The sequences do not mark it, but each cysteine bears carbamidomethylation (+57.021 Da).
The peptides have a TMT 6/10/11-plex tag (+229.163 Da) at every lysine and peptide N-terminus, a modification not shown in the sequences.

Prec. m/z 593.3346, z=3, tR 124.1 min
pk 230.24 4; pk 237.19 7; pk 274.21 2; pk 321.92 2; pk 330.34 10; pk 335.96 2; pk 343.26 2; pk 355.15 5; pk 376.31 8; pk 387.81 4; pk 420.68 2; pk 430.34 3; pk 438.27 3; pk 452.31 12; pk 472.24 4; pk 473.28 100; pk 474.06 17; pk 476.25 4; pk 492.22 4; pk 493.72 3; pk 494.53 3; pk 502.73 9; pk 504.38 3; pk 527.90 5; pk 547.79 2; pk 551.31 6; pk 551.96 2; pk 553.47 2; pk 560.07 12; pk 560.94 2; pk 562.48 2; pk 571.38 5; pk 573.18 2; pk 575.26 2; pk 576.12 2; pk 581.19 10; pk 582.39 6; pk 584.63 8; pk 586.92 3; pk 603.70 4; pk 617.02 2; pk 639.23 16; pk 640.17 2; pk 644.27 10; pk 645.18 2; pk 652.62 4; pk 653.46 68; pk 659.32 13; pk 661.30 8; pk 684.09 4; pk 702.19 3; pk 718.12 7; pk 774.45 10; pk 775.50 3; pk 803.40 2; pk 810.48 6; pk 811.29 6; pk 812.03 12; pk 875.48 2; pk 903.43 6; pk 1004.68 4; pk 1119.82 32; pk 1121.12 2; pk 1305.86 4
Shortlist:
1. FVGQLETDWPK (99%)
PTMs: only the fixed ones | Mass error: +0.2 ppm | Explained intensity: 58% | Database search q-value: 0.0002 | Species: Paratrimastix pyriformis | Residues whose order the peaks leave open: F1-V2, G3-Q4, L5-E6, T7-D8
Annotated peaks:
| m/z | ion |
|---|---|
| 376.31 | y1 |
| 473.28 | y2 |
| 237.19 | y2^2+ |
| 659.32 | y3 |
| 330.34 | y3^2+ |
| 875.48 | y5 |
| 438.27 | y5^2+ |
| 476.25 | b2 |
| 661.30 | b4 |
| 903.43 | b6 |
| 452.31 | b6^2+ |
| 1119.82 | b8 |
| 653.46 | b9^2+ |
| 502.73 | y6^2+ or b7^2+ |
| 644.27 | b4-NH3 or b9-H2O^2+ |
| 774.45 | y4 or b5 |

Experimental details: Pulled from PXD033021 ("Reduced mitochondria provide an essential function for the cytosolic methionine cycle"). In terms of species, the sample is from Paratrimastix pyriformis. Experimental condition: material: cells; tmt channels: differential centrifugation subcellular fractions (LOPIT). The digest was prepared with trypsin. Spectra were acquired by CID fragmentation; the instrument was Orbitrap Fusion. Fragment m/z values are accurate only to about 0.5.